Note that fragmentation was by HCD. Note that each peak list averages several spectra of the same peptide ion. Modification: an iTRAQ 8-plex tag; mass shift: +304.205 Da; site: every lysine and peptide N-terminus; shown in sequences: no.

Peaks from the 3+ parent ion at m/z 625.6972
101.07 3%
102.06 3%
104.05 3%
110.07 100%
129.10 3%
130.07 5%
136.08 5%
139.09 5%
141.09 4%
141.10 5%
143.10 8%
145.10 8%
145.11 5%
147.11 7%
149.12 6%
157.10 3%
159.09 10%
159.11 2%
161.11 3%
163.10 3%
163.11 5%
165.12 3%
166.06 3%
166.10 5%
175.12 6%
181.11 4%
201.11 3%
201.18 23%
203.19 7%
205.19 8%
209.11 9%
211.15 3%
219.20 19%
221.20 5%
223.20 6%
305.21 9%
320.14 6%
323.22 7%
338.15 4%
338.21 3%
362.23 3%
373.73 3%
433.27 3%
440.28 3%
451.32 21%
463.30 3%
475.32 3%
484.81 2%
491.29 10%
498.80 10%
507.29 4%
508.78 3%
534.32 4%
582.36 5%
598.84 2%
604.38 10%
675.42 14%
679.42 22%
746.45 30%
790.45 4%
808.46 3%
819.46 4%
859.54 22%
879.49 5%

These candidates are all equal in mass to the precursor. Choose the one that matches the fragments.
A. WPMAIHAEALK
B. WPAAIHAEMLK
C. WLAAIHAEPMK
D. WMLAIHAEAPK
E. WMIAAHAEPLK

Answer: C
b and y ions matched in the spectrum: 3 for A, 2 for B, 14 for C, 3 for D and 2 for E.

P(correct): 0.99
Interpreted peaks: 102.06 -> imm E | 104.05 -> imm M | 110.07 -> imm H | 159.09 -> imm W | 181.11 -> int(HA-CO) | 209.11 -> int(HA) | 305.21 -> cleaved tag | 320.14 -> int(HAE-H2O) | 338.15 -> int(HAE) | 451.32 -> y1 | 463.30 -> a1 | 491.29 -> b1 | 498.80 -> b6^2+ | 508.78 -> y6^2+ | 534.32 -> b7^2+ | 582.36 -> y2 | 598.84 -> b8^2+ | 604.38 -> b2 | 675.42 -> b3 | 679.42 -> y3 | 746.45 -> b4 | 790.45 -> y4-H2O | 808.46 -> y4 | 859.54 -> b5 | 879.49 -> y5